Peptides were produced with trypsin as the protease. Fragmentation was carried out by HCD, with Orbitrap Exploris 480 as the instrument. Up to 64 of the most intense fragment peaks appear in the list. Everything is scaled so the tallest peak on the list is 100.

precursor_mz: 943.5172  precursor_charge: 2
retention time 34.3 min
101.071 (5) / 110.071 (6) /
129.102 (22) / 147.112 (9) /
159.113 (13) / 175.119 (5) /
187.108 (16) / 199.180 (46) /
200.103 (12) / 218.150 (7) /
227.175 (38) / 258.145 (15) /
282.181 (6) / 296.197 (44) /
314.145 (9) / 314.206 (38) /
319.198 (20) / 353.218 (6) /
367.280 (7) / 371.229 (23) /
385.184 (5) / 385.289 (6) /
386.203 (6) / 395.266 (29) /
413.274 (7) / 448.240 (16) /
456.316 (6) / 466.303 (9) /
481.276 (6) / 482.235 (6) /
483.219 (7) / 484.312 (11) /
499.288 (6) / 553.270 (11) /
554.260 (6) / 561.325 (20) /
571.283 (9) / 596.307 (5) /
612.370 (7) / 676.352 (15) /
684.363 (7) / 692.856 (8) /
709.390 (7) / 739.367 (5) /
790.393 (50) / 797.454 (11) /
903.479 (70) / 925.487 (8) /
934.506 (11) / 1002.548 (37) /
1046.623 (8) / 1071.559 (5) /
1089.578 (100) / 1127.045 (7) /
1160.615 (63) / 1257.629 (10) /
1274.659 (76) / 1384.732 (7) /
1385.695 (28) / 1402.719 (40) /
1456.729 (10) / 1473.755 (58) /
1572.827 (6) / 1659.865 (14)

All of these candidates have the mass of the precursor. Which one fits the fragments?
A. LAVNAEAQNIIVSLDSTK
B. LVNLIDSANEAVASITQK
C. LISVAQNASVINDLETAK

C, namely LISVAQNASVINDLETAK.

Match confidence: high
Interpreted peaks: 1089.578 y10+, 1274.659 y12+, 903.479 y8+, 1160.615 y11+, 1473.755 y14+, 790.393 y7+, 199.180 a2+, 296.197 b3-H2O+, 1402.719 y13+, 314.206 b3+, 227.175 b2+, 1002.548 y9+, 395.266 b4-H2O+, 1385.695 y13-NH3+, 371.229 internal ISVA, 129.102 y1-H2O+, 561.325 y5+, 319.198 y3+, 448.240 y4+, 187.108 internal SV, 676.352 y6+, 258.145 internal SVA, 1659.865 y16+, 159.113 internal SV-CO, 200.103 internal AQ, 797.454 b8+, 484.312 b5+, 934.506 precursor-H2O++, 1456.729 y14-NH3+, 1257.629 y12-NH3+, 147.112 y1+, 314.145 internal AQN, 466.303 b5-H2O+, 692.856 y13-H2O++, 218.150 y2+, 709.390 b7-NH3+, 612.370 b6+, 413.274 b4+, 386.203 internal SVAQ, 1572.827 y15+, 456.316 a5+, 101.071 immonium Q, 1071.559 y10-H2O+, 385.184 internal AQNA